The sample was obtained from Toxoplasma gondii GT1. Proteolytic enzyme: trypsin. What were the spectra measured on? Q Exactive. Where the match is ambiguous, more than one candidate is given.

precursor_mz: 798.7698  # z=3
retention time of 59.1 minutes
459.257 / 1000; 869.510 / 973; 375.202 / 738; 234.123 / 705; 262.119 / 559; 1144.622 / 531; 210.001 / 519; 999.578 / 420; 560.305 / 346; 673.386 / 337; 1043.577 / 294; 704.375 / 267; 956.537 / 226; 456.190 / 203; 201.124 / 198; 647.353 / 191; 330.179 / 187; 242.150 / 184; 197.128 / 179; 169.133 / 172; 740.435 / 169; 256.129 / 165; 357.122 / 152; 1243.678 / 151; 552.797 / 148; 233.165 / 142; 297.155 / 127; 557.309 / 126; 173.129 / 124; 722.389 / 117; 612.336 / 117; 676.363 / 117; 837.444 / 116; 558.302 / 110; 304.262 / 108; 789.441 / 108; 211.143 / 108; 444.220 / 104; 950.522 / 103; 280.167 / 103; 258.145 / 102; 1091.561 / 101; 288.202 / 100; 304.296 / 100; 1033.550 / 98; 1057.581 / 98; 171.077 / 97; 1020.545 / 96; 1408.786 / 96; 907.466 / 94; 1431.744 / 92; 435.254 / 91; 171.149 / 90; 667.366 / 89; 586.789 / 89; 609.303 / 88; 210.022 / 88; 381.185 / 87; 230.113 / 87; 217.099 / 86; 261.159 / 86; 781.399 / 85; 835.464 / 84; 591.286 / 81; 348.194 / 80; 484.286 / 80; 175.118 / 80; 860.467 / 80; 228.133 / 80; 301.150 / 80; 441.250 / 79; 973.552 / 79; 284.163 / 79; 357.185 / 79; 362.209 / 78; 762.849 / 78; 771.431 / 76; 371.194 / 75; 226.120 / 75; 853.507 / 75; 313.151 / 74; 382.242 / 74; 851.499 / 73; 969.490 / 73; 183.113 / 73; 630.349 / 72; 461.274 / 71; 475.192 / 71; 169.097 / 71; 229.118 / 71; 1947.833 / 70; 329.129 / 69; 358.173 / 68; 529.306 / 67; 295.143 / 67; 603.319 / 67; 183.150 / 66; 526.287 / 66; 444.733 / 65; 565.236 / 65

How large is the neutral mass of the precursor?
From (m/z − 1.00728) × 3 we get 2393.288 Da.

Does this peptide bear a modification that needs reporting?
No, nothing to report.

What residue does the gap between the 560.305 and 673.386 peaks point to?
With a residue mass of 113.084, leucine or isoleucine (L/I) matches the gap of 113.081.

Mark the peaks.
int(PV-CO) at 169.13; int(SI-CO) at 173.13; int(SI-H2O) at 183.11; int(PV) at 197.13; int(SI) at 201.12; int(FI-CO) at 233.17; a2 at 234.12; int(IQ) at 242.15; y2-NH3 at 258.15; int(FI) at 261.16; b2 at 262.12; int(SPV) at 284.16; int(PSQ) at 313.15; int(IFS-H2O) at 330.18; int(IFS) at 348.19; b3-NH3 at 358.17; y3 at 362.21; int(SSPV) at 371.19; b3 at 375.20; y8(2+) at 435.25; y4-H2O at 441.25; y4 at 459.26; int(IFSI) at 461.27; y5 at 560.31; b5-H2O at 591.29; b5 at 609.30; y6 at 673.39; b6-H2O at 704.38; b6 at 722.39; b7 at 835.46; y8-H2O at 851.50; y8 at 869.51; y9 at 956.54; b9-NH3 at 1033.55; y10 at 1043.58; y11 at 1144.62; y12 at 1243.68

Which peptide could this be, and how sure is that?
{"NFIFSIIQSTVTSSPVLTPSQK": "99%"}

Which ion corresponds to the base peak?
Ion: y4. m/z: 459.257. Corresponds to the last 4 residues (PSQK), charge 1+.

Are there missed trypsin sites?
Zero.

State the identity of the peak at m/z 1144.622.
m/z: 1144.622 | Ion: y11 | Description: the last 11 residues (TSSPVLTPSQK), charge 1+